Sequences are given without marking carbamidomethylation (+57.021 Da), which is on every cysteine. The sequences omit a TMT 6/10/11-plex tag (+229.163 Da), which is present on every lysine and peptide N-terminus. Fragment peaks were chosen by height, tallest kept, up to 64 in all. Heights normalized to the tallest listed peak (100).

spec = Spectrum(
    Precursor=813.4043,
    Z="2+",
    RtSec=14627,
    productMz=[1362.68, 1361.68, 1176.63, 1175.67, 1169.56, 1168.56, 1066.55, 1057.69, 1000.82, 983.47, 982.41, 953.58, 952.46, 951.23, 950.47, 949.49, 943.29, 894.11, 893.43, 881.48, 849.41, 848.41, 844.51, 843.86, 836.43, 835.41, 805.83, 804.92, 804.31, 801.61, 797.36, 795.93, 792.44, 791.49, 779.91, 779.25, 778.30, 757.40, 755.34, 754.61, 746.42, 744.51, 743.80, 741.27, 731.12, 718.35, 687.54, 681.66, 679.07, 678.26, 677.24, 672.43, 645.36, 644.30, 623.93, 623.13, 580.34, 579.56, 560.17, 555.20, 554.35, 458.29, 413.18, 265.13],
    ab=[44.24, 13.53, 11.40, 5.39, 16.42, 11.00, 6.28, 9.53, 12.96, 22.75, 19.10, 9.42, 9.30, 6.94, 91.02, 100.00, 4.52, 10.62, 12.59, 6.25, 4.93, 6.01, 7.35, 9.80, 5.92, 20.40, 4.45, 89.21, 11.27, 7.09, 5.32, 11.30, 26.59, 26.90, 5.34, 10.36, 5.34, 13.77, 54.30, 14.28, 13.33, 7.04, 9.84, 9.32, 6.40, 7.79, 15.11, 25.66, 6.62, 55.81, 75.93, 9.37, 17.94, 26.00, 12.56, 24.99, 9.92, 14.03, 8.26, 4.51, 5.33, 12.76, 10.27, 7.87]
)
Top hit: DIWFGTPEGEFV
Reliability: almost certain, 99%
Other possibilities: none
Modifications: only the fixed ones
Chemical formula: C75[13C]4H109N14[15N]O22
Calculated monoisotopic mass: 1624.7976 Da
Precursor error: -2.2 ppm
Explained intensity: 30%
Bonds covered: 7 of 11
Species: Rattus norvegicus
Observed mass: 1624.794 Da
Specificity: one end was not made by the enzyme
Order not shown by the fragments: D1-I2, P7-E8, G9-E10, F11-V12
Peak labels: 265.13 is y2; 677.24 is y6; 778.30 is y7; 835.41 is y8; 982.41 is y9; 1168.56 is y10; 458.29 is b2; 644.30 is b3; 791.49 is b4; 848.41 is b5; 949.49 is b6; 1175.67 is b8; 1361.68 is b10; 804.31 is precursor-18^2+; 836.43 is y8 iso1

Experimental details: Origin (species): Rattus norvegicus. Sample details: strain: Han Wistar (RjHan:WI); time: 12 weeks on diet; diet: CDAA and CSAA animals mixed in one TMT plex. Digestion enzyme: trypsin. Fragmentation: CID; instrument: Orbitrap Fusion Lumos. MS2 resolution: low (0.5 m/z tolerance).